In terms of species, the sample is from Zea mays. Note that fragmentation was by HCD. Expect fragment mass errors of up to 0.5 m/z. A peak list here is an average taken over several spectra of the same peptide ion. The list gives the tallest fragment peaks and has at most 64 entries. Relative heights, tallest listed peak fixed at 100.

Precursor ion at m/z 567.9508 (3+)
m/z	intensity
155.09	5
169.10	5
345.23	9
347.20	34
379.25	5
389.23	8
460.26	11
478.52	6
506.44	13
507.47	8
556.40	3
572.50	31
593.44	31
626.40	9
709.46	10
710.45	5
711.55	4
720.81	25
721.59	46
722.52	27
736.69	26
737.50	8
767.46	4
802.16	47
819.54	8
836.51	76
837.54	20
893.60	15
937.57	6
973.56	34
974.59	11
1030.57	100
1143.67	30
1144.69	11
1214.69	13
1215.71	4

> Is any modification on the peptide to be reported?
Affirmative: carbamidomethylation on C4.

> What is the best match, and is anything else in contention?
VLDC[Carbamidomethyl]ALGHNESALFR
Confidence: 99%
Runners-up: none close

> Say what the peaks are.
506.44 = y4; 593.44 = y5; 836.51 = y7; 973.56 = y8; 1030.57 = y9; 1143.67 = y10; 572.50 = y10^2; 1214.69 = y11; 802.16 = y14^2; 819.54 = y7-17; 478.52 = y8-18^2; 736.69 = y13-18^2; 460.26 = a4; 837.54 = y7+i; 974.59 = y8+i; 1144.69 = y10+i; 1215.71 = y11+i